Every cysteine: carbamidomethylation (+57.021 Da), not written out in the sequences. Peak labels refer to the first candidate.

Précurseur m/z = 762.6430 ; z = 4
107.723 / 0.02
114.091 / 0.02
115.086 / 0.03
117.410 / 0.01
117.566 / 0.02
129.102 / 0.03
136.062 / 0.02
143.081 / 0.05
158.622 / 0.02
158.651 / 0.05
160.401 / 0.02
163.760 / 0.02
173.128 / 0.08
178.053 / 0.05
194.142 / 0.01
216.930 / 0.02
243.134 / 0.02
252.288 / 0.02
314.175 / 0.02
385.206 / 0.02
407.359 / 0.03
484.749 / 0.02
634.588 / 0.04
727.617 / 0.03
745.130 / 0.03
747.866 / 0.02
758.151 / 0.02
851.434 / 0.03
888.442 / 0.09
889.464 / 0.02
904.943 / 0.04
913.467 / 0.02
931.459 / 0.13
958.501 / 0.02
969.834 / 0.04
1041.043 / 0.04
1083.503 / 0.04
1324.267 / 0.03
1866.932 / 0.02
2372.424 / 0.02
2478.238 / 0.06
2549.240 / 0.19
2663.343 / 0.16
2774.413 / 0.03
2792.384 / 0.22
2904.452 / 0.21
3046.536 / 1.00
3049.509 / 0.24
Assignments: {"a2": 115.09, "y1-H2O": 129.10, "b2": 143.08, "b4": 385.21, "y9²⁺": 484.75, "prec-H2O⁴⁺": 758.15, "y23³⁺": 888.44, "y16²⁺": 904.94, "y24³⁺": 931.46, "y10": 1083.50, "y23": 2663.34, "y24-H2O": 2774.41, "y24": 2792.38}
Proposed peptides:
- AALELAEQREKPTWLEVDAGKMEGTFK, 0.60
Neutral mass: 3046.543 Da

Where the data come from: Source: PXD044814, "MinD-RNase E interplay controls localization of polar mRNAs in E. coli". Sample species: Escherichia coli. Minicells purified and lysed; anti-GFP pull-down of MS2-GFP-bound mRNA-protein complexes; on-bead trypsin digestion, C18 stage tips; nano-UPLC (Easy-nLC1000) 240-min gradient on Q Exactive Plus, HCD; MaxQuant/Perseus analysis. Sample details: strain: chi1488 (minicell-producing); material: minicells (cell poles); extract: anti-GFP pull-down of MS2-GFP-bound RNA, on-bead tryptic digest. The digest was prepared with trypsin. Acquisition was done on Q Exactive Plus. Fragment m/z values are singly charged equivalents where a charge could be assigned, and as recorded otherwise.